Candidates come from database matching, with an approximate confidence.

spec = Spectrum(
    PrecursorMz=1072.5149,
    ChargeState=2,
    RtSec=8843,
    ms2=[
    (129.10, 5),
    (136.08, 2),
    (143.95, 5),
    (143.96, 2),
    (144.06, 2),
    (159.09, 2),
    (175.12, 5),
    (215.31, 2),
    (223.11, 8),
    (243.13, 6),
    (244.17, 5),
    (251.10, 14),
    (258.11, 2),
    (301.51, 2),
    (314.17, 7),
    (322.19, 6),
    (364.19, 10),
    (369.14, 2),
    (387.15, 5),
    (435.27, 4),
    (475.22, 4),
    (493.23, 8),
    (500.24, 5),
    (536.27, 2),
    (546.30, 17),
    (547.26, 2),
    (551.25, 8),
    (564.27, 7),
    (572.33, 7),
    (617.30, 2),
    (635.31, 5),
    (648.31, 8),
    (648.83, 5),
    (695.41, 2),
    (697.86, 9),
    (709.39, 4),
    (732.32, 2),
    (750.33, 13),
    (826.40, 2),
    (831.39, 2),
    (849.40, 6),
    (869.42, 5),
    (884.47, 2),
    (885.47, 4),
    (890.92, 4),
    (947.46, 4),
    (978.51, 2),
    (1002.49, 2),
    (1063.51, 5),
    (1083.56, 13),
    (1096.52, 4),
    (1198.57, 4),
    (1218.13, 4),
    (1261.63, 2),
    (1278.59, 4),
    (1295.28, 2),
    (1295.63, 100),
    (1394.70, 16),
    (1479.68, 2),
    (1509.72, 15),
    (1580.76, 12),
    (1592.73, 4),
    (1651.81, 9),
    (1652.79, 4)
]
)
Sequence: SYLEAADVPDTLC(cam)HHLFR, probability 0.99
Modifications: carbamidomethylation on C13
Elemental formula: C95H142N26O29S
Calculated monoisotopic mass: 2143.0157 Da
Matched intensity: 78%
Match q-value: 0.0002
Protein match: Diacylglycerol kinase (DGKA, A0A8V0ZZL0)
Residues: 91-108
Species: Gallus gallus
Observed mass: 2143.015 Da
Stretches of unproven order: S1-Y2, T11-L12
Ions assigned:
y1: 175.12
y2: 322.19
y3: 435.27
y4: 572.33
y5: 709.39
y6: 869.42
y8: 1083.56
y9: 1198.57
y10: 1295.63
y10++: 648.31
y11: 1394.70
y11++: 697.86
y12: 1509.72
y13: 1580.76
y14: 1651.81
y14++: 826.40
y15++: 890.92
y16++: 947.46
b2: 251.10
b3: 364.19
b4: 493.23
b5: 564.27
b6: 635.31
b7: 750.33
b8: 849.40
y10-NH3: 1278.59
b4-H2O: 475.22
b6-H2O: 617.30
b7-H2O: 732.32
b8-H2O: 831.39
a2: 223.11
a5: 536.27
parent-H2O++: 1063.51
internal LE: 243.13
internal AAD: 258.11
internal LEA: 314.17
internal EAAD: 387.15
imm(Y): 136.08

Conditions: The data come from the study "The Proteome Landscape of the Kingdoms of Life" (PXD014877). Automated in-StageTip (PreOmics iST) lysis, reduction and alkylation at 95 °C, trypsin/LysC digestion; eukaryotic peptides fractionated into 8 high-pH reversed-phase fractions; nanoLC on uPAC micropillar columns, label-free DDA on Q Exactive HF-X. Conditions of this sample: organism: Gallus gallus; fraction: high-pH fraction 7. Protein digestion was performed with trypsin. Fragmentation mode: HCD.